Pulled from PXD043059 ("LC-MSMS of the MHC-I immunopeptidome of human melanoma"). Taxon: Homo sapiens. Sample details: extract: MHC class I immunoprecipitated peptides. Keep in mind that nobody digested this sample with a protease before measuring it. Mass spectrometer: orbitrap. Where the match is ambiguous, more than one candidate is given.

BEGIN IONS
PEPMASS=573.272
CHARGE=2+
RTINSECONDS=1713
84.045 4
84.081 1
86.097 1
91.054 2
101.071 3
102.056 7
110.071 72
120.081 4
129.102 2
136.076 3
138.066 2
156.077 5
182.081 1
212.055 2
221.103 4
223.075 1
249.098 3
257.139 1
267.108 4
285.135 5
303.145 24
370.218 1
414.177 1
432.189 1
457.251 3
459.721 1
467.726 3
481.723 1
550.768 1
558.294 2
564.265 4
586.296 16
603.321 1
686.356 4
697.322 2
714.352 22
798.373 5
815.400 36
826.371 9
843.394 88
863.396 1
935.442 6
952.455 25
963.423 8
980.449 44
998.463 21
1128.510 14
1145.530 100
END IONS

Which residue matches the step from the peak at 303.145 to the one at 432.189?
With a residue mass of 129.043, glutamate (E) matches the gap of 129.044.

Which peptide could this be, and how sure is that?
RVNSEQEHF
Reliability: very high

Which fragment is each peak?
imm. E-H2O at 84.05, imm. Q at 101.07, imm. E at 102.06, imm. H at 110.07, imm. F at 120.08, int EH-H2O at 249.10, int EH at 267.11, b5-NH3^2 at 285.14, y2 at 303.15, b3 at 370.22, y3-H2O at 414.18, y3 at 432.19, b4 at 457.25, b8-H2O^2 at 481.72, a5 at 558.29, p-H2O^2 at 564.27, b5 at 586.30, a6 at 686.36, b6-NH3 at 697.32, b6 at 714.35, a7 at 815.40, b7-NH3 at 826.37, b7 at 843.39, a8 at 952.46, b8-NH3 at 963.42, b8 at 980.45, p at 1145.53

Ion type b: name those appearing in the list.
b3, b4, b5, b6, b7 and b8.